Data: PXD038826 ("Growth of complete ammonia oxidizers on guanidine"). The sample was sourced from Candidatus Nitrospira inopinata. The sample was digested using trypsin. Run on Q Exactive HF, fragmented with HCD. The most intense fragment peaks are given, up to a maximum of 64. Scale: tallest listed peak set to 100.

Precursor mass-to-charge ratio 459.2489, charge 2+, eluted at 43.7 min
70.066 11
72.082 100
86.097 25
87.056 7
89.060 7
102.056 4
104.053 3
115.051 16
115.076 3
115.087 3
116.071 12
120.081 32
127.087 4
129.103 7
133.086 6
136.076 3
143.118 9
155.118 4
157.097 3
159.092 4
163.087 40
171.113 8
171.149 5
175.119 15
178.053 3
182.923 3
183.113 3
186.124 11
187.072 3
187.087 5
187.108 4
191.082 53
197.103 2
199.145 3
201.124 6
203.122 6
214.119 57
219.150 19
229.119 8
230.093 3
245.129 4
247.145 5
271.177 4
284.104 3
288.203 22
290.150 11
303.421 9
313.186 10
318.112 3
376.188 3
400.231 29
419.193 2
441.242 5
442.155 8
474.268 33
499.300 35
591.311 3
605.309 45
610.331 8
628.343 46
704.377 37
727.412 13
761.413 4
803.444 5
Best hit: (+43.01)-AVVMGELR
Match probability: 0.85
Modifications: carbamylation on the N-terminus
Elemental formula: C38H68N12O12S
Precursor error: +3.5 ppm
Backbone bonds with an ion: 6 of 7
From protein: Chaperone protein ClpB (clpB, A0A0S4KRL9)
Taxon: Candidatus Nitrospira
Observed mass: 916.483 Da
Fragment assignments:
72.082 → V immonium
86.097 → L/I immonium
87.056 → a1
102.056 → E immonium
104.053 → M immonium
115.051 → b1
171.149 → int VV-CO
175.119 → y1
186.124 → a2
187.072 → int GE
199.145 → int VV
214.119 → b2
271.177 → y2-NH3
288.203 → y2
313.186 → b3
318.112 → int MGE
474.268 → y4
605.309 → y5
704.377 → y6
803.444 → y7